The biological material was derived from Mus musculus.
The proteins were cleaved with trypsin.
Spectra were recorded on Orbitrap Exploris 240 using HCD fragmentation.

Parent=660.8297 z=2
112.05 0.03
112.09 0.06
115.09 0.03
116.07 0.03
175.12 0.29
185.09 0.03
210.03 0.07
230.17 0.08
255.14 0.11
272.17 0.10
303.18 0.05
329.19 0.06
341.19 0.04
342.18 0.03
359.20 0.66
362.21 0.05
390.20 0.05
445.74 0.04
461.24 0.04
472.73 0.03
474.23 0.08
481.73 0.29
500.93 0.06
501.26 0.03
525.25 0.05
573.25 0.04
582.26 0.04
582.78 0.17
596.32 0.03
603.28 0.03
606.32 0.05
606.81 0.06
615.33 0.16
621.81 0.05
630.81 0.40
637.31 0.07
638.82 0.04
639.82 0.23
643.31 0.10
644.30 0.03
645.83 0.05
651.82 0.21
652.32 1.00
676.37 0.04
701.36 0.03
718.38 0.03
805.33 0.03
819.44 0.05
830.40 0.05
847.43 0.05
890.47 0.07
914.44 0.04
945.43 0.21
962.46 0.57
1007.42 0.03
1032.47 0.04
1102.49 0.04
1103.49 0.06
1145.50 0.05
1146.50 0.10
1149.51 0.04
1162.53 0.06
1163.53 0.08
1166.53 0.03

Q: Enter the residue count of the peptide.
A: It has 9 residues.

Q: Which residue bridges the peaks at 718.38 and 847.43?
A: The observed gap, 129.05, agrees with the residue mass of glutamate (E), 129.04.

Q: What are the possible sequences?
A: {"[+229.1629]-C[+57.0215]ATREDSPR": "confident"}

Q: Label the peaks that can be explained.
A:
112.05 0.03 unknown
112.09 0.06 imm(R-17)
115.09 0.03 unknown
116.07 0.03 unknown
175.12 0.29 y1
185.09 0.03 internal SP
210.03 0.07 unknown
230.17 0.08 tag ion
255.14 0.11 y2-17
272.17 0.10 y2
303.18 0.05 unknown
329.19 0.06 internal ATR
341.19 0.04 y3-18
342.18 0.03 y3-17
359.20 0.66 y3
362.21 0.05 a1
390.20 0.05 b1
445.74 0.04 unknown
461.24 0.04 b2
472.73 0.03 b6-18^2
474.23 0.08 y4
481.73 0.29 b6^2
500.93 0.06 unknown
501.26 0.03 unknown
525.25 0.05 b7^2
573.25 0.04 unknown
582.26 0.04 unknown
582.78 0.17 unknown
596.32 0.03 unknown
603.28 0.03 y5
606.32 0.05 unknown
606.81 0.06 unknown
615.33 0.16 unknown
621.81 0.05 unknown
630.81 0.40 unknown
637.31 0.07 unknown
638.82 0.04 unknown
639.82 0.23 unknown
643.31 0.10 unknown
644.30 0.03 unknown
645.83 0.05 unknown
651.82 0.21 p-18^2
652.32 1.00 p-17^2
676.37 0.04 unknown
701.36 0.03 b4-17
718.38 0.03 b4
805.33 0.03 unknown
819.44 0.05 a5
830.40 0.05 b5-17
847.43 0.05 b5
890.47 0.07 unknown
914.44 0.04 y8-17
945.43 0.21 b6-17
962.46 0.57 b6
1007.42 0.03 unknown
1032.47 0.04 b7-17
1102.49 0.04 unknown
1103.49 0.06 unknown
1145.50 0.05 unknown
1146.50 0.10 unknown
1149.51 0.04 unknown
1162.53 0.06 unknown
1163.53 0.08 unknown
1166.53 0.03 unknown

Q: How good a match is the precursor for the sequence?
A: Theory gives m/z 660.8300; the error is then -0.5 ppm.

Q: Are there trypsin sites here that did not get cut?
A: After R4; 1 in total.

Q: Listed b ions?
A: b1, b2, b4, b5, b6 and b7.